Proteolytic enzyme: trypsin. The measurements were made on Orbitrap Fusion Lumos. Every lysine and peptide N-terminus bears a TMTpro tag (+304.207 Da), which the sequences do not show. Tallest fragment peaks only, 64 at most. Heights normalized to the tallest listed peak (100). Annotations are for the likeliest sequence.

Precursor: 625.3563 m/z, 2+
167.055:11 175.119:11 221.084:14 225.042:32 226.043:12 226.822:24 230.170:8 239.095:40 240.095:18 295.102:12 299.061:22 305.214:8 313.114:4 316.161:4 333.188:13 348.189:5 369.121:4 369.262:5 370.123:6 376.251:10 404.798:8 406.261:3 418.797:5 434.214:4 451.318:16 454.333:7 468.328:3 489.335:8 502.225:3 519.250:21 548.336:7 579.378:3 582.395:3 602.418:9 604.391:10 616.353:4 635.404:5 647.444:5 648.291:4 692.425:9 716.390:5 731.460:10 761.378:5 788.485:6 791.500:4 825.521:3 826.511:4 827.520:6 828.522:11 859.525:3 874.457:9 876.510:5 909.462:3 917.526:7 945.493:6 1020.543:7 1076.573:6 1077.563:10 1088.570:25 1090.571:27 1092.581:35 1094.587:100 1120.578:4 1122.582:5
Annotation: 175.119 (y1 +R), 333.188 (y3 +SA), 519.250 (y5 +GE), 648.291 (y6 +E), 761.378 (y7 +L), 874.457 (y8 +L), 376.251 (b1 +A), 489.335 (b2 +L), 602.418 (b3 +L), 731.460 (b4 +E), 788.485 (b5 +G), 917.526 (b6 +E), 316.161 (y3-NH3), 502.225 (y5-NH3), 616.353 (parent-H2O++), 305.214 (tag ion)
Shortlist:
* ALLEGESAR (high, 99%)
Elemental formula: C47[13C]7H93N13[15N]2O18
Precursor mass error: -1.4 ppm
Bond coverage: 7 of 8
Measured neutral mass: 1248.698 Da
Stretches of unproven order: S7-A8